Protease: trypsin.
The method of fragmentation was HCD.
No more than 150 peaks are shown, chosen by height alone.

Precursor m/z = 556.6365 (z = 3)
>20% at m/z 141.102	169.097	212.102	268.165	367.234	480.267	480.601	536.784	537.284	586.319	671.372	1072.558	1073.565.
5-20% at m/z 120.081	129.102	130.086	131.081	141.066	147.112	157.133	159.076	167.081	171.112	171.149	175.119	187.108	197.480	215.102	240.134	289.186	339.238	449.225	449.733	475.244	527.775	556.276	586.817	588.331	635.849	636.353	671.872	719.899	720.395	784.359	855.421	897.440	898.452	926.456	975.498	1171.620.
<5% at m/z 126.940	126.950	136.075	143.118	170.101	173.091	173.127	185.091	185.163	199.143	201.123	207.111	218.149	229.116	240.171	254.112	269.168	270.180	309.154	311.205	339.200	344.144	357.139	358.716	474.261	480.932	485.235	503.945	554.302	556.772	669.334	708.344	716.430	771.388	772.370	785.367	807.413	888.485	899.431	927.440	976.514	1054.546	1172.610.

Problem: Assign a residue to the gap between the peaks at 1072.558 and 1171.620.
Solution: The difference is 99.062, which corresponds to valine (V), residue mass 99.068.

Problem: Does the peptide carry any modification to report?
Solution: No modification to report.

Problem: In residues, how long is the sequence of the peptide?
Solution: Peptide length = 18 residues.

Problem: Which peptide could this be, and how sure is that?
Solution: ASAPAVVPSGDKIGEAAK (near certain, 99%)

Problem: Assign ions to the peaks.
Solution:
y1 147.112
y2 218.149
y3 289.186
y5 475.244
y6 588.331
y7 716.430
y7(2+) 358.716
y9 888.485
y10 975.498
y11 1072.558
y11(2+) 536.784
y12 1171.620
y12(2+) 586.319
y13(2+) 635.849
y14(2+) 671.372
y15(2+) 719.899
y15(3+) 480.267
y16(3+) 503.945
b2 159.076
y1-18 129.102
y1-17 130.086
y2-17 201.123
y11-18 1054.546
y11-18(2+) 527.775
b2-18 141.066
b3-18 212.102
b4-18 309.154
a2 131.081
int(AP-28) 141.102
int(AV-28) 143.118
int(PS-18) 167.081
int(AP) 169.097
int(AV) 171.112
int(VV-28) 171.149
int(PS) 185.091
int(VV) 199.143
int(APA) 240.134
int(PAV) 268.165
int(AVV) 270.180
int(APAV) 339.200
int(PSGD) 357.139
int(PAVV) 367.234
int(PSGDK) 485.235
int(AP) M+1 170.101
int(PAV) M+1 269.168
y15(3+) M+1 480.601
y15(3+) M+2 480.932
y11(2+) M+1 537.284
y12(2+) M+1 586.817
y13(2+) M+1 636.353
y14(2+) M+1 671.872
y15(2+) M+1 720.395
y11 M+1 1073.565